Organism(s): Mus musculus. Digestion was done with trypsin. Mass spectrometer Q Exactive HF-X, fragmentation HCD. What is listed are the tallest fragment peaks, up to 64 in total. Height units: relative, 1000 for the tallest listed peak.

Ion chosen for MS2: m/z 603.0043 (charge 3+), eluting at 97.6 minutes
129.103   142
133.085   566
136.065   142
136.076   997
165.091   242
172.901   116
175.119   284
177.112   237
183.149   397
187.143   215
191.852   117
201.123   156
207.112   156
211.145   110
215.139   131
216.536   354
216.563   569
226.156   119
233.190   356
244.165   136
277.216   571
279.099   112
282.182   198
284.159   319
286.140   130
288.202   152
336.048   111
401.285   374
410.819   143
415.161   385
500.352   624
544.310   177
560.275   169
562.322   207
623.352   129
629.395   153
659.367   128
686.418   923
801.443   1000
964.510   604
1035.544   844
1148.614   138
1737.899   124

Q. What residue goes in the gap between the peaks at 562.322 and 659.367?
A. Measured gap 97.045 versus residue mass 97.053: a match to proline (P).

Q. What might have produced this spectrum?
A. LTSLFPIAYDGEVLLR (99%)

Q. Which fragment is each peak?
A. 175.12: y1, 288.20: y2, 401.29: y3, 500.35: y4, 629.40: y5, 686.42: y6, 801.44: y7, 964.51: y8, 1035.54: y9, 1148.61: y10, 623.35: y11(2+), 215.14: b2, 562.32: b5, 659.37: b6, 284.16: b3-H2O, 544.31: b5-H2O, 187.14: a2, 183.15: PI-CO internal, 201.12: SL internal, 211.15: PI internal, 279.10: YD internal, 282.18: PIA internal, 286.14: GEV internal, 136.08: imm Y

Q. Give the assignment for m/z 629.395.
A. The ion y5 accounts for m/z 629.395: the last 5 residues (EVLLR), charge 1+.

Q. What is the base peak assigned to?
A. It is y7 at m/z 801.443: the last 7 residues (DGEVLLR), charge 1+.

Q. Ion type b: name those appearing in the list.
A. b2, b5 and b6.

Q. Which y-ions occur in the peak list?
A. y1, y2, y3, y4, y5, y6, y7, y8, y9, y10 and y11.